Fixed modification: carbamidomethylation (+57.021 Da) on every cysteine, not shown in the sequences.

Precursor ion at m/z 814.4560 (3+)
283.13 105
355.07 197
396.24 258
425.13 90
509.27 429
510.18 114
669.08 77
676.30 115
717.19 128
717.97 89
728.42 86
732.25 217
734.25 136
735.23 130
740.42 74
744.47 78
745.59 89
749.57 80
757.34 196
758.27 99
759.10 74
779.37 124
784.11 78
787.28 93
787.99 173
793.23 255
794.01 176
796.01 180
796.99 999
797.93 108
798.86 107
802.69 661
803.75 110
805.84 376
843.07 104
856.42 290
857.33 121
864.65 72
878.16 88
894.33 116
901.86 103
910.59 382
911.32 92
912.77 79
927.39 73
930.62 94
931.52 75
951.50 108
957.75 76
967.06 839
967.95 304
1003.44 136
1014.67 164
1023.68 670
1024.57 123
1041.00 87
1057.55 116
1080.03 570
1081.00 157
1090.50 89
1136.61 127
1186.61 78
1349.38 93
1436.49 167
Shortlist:
1) QYAPLLAVFSSQGQSELILLQK(+8) (99%)
Modified residues: a heavy SILAC label on K22
Error: +0.2 ppm
Bonds covered: 11 of 21
From protein: eIF5-mimic protein 1 (BZW2, Q9Y6E2)
Residues: 324-345
Observed mass: 2440.346 Da
Order not shown by the fragments: Q1-A7, S11-Q12, G13-Q14, E16-L17, Q21-K22
Annotation:
| m/z | ion |
|---|---|
| 283.13 | y2+ |
| 396.24 | y3+ |
| 509.27 | y4+ |
| 510.18 | y4+ M+1 |
| 676.30 | y12++ |
| 740.42 | b7-NH3+ |
| 757.34 | b7+ |
| 758.27 | b7+ M+1 |
| 793.23 | y14++ |
| 843.07 | y15++ |
| 856.42 | b8+ |
| 857.33 | b8+ M+1 |
| 864.65 | y7+ |
| 910.59 | b17++ |
| 951.50 | y8+ |
| 967.06 | b18++ |
| 1003.44 | b9+ |
| 1014.67 | b19-H2O++ |
| 1023.68 | b19++ |
| 1080.03 | b20++ |
| 1090.50 | b10+ |
| 1136.61 | y10+ |

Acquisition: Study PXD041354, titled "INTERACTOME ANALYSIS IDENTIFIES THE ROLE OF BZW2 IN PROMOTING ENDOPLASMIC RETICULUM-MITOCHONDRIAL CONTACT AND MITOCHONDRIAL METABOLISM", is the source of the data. organism=Homo sapiens. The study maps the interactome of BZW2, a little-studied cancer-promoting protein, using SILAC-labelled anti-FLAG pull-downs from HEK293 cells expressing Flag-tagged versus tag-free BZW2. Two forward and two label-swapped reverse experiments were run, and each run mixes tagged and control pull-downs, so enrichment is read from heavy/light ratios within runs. Recorded for this sample: strain: HEK293; material: cells; genotype: stable BZW2 expression; extract: anti-FLAG immunoprecipitation. The digesting enzyme was trypsin. Data were collected with CID fragmentation on Orbitrap Fusion. Expect fragment mass errors of up to 0.5 m/z.